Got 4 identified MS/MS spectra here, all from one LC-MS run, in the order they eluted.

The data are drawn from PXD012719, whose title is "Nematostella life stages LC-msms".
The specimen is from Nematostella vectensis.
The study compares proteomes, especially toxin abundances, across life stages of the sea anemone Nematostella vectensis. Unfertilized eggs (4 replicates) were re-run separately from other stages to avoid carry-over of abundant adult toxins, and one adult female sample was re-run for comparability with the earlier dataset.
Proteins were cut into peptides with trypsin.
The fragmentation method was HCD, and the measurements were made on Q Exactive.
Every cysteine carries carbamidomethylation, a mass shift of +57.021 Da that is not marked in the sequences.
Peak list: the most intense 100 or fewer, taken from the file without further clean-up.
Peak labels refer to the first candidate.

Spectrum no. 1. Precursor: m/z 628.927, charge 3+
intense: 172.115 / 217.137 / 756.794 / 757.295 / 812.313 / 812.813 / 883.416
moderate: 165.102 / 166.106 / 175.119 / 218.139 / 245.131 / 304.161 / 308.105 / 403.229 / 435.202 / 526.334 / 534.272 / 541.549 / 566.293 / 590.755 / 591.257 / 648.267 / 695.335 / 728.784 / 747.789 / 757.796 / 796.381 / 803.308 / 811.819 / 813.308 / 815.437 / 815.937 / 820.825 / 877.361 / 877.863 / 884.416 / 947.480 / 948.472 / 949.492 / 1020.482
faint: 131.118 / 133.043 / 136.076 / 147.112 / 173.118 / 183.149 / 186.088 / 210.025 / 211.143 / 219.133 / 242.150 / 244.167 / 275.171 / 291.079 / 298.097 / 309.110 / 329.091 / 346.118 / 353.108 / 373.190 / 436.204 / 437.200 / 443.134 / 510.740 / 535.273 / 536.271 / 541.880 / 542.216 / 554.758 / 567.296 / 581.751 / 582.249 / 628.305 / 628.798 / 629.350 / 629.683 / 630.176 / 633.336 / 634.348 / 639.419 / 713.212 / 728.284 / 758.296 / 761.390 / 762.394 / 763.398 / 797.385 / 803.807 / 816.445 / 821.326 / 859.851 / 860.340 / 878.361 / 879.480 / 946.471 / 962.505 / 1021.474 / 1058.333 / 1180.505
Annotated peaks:
y1 +R 175.119
y2 +E 304.161
y3 +V 403.229
y4 +Y 566.293
y5 +E 695.335
y6 +T 796.381
y7 +S 883.416
y8 +H 1020.482
y8^2 510.740
y9 +C 1180.505
y9^2 590.755
y10^2 +D 648.267
y11^2 +C 728.284
y12^2 +G 756.794
y13^2 +Q 820.825
y14^2 +L 877.361
b2 +ML 245.131
b3 +Q 373.190
y9-H2O^2 581.751
y12-H2O^2 747.789
y13-H2O^2 811.819
y13-NH3^2 812.313
a2 217.137
int. QG 186.088
int. LQ 242.150
int. CH 298.097
int. QGC 346.118
imm C(cam) 133.043
imm Y 136.076
a2 iso1 218.139
y4 iso1 567.296
y9-H2O^2 iso1 582.249
y9^2 iso1 591.257
y11^2 iso1 728.784
y12^2 iso1 757.295
y12^2 iso2 757.796
y12^2 iso3 758.296
y6 iso1 797.385
y13-NH3^2 iso1 812.813
y13-NH3^2 iso2 813.308
y13^2 iso1 821.326
y14^2 iso1 877.863
y14^2 iso2 878.361
y7 iso1 884.416
Candidate: MLQGCDCHSTEYVER
Confidence: very strong, 99%
Share of listed intensity explained: 65%

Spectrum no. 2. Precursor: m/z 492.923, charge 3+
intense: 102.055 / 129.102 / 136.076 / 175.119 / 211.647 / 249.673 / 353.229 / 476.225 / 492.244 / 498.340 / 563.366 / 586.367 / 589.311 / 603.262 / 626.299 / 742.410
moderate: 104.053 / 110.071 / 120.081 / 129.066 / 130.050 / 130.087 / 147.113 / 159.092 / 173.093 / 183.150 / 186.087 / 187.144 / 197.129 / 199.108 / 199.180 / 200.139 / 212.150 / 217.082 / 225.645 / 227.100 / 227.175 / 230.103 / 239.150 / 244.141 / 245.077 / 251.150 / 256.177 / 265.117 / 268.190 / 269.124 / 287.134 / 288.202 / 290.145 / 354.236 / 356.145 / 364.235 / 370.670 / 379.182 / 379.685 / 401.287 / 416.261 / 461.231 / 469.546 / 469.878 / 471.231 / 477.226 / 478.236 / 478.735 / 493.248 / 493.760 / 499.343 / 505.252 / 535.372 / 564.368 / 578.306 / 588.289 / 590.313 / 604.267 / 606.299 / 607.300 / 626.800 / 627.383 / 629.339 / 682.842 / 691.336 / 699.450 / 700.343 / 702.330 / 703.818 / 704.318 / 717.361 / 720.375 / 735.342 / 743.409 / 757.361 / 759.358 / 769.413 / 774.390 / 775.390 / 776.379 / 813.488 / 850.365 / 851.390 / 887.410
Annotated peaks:
y1 +R 175.119
y2 +L 288.202
y3 +L 401.287
y4 +P 498.340
y4^2 249.673
y5 +E 627.383
y6 +D 742.410
b2 +SR 244.141
b4 +FN 505.252
b5 +T 606.299
b6 +E 735.342
b7 +D 850.365
y8-NH3^2 478.236
b5-H2O 588.289
a5 578.306
imm E 102.055
imm F 120.081
y8-NH3^2 iso1 478.735
y4 iso1 499.343
b5 iso1 607.300
y6 iso1 743.409
Candidate: SRFNTEDEPLLR
Confidence: strong, 90%
Share of listed intensity explained: 25%
Likely co-fragmented peptide: ATNLGLIQR (2+), giving b2 173.093, b3 287.134, y3 416.261, y5 586.367, y6 699.450

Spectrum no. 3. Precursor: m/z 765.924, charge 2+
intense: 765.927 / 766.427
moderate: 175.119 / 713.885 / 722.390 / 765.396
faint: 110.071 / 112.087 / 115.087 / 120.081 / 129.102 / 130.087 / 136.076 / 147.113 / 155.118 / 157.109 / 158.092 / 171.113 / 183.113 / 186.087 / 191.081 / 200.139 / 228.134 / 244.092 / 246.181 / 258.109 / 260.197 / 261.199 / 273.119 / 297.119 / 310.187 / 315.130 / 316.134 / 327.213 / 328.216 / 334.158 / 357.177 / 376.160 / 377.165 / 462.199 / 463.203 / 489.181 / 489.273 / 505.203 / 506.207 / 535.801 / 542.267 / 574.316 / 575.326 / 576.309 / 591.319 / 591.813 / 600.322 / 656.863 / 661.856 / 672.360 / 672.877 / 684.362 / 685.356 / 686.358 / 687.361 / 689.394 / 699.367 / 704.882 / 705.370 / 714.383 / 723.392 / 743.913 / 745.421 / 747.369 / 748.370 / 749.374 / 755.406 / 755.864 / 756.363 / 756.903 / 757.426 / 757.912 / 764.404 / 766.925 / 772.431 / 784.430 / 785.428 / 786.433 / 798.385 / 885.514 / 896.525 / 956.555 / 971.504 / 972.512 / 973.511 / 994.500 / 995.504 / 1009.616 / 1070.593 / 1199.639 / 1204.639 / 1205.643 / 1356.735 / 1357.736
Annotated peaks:
y1 +R 175.119
y6 798.385
y8 +PV 994.500
y10 +PL 1204.639
b2 +VA 171.113
b3 +R 327.213
b8 896.525
b9 +I 1009.616
b12 +MTD 1356.735
y1-H2O 157.109
y1-NH3 158.092
y2-NH3 273.119
y4-NH3 505.203
y11-NH3^2 672.360
b3-NH3 310.187
precursor^2 765.927
imm R-NH3 112.087
imm Y 136.076
b3 iso1 328.216
precursor^2 iso1 766.427
precursor^2 iso2 766.925
y8 iso1 995.504
y10 iso1 1205.643
b12 iso1 1357.736
Candidate: VARPLPVYIMTDR
Confidence: very strong, 99%
Share of listed intensity explained: 62%; Species: Nematostella vectensis

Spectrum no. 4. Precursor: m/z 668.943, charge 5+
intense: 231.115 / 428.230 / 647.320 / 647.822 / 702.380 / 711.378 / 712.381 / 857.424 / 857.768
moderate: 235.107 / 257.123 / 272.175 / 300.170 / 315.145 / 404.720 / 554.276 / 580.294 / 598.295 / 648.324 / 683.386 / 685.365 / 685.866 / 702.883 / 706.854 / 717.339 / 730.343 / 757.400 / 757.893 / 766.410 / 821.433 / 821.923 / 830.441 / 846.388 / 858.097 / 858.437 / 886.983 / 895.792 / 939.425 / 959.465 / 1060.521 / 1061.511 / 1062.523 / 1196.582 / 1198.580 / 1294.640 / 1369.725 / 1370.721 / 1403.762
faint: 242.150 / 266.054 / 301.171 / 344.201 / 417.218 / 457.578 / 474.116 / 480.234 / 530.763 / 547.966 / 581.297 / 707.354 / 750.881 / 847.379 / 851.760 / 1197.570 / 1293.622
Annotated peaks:
y3 +QNR 417.218
y4 +H 554.276
y5 +Y 717.339
y6 +E 846.388
y7 +L 959.465
y7^2 480.234
y8 +T 1060.521
y8^2 530.763
y9^2 +V 580.294
y11 +PL 1369.725
y11^2 685.365
y22^3 857.424
b2 +VM 231.115
b3 +I 344.201
b14^2 821.923
int. IWQ 428.230
y11^2 iso1 685.866
y11 iso1 1370.721
Candidate: VMIWQIPEHGLHSNISEPLVTLEYHQNR
Confidence: strong, 90%
Share of listed intensity explained: 27%; Species: Nematostella vectensis